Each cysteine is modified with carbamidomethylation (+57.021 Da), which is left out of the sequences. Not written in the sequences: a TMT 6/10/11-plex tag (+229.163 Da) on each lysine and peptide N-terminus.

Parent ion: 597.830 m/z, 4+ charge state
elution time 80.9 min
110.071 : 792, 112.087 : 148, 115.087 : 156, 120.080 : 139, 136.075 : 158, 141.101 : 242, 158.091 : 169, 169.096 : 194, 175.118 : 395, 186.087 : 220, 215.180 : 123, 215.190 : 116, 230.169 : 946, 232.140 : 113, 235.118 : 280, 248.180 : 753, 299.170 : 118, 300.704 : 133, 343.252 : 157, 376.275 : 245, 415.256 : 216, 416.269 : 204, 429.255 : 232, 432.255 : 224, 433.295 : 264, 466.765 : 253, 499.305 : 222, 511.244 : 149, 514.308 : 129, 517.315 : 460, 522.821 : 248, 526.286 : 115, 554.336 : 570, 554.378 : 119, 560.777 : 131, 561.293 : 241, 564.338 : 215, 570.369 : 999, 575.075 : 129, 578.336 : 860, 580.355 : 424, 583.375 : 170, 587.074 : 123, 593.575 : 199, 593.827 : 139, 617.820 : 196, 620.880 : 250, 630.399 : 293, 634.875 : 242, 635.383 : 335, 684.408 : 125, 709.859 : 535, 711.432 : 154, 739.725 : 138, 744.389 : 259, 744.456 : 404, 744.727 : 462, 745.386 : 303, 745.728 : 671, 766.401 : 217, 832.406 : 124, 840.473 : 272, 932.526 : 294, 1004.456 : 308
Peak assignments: {"Imm-R-NH3": 112.087, "y1-NH3": 158.091, "y1": 175.118, "cleaved tag": 230.169, "y2": 232.140, "IGQ internal": 299.170, "b3++": 300.704, "b1": 343.252, "b5++": 429.255, "y4": 432.255, "y9++": 511.244, "b7++": 514.308, "y10++": 560.777, "y5": 561.293, "b8++": 578.336, "b3-NH3": 583.375, "p-NH3++++": 593.575, "p-NH3++++ M+1": 593.827, "b9++": 634.875, "b9++ M+1": 635.383, "b10++": 684.408, "y13++": 709.859, "b4-NH3": 711.432, "y14++": 766.401, "b5-NH3": 840.473, "y9-NH3": 1004.456}
Match: ITRQEIGQIVGCSRETVGR (confidence 99%)
PTMs: only the fixed ones | Formula: C96[13C]4H175N32[15N]O32S | Theoretical neutral mass: 2387.2906 Da | Bonds covered: 12 of 18 | Order not fixed by the main ion series: T2-R3, Q4-E5, G11-R14, T16-V17

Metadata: The protease here was trypsin.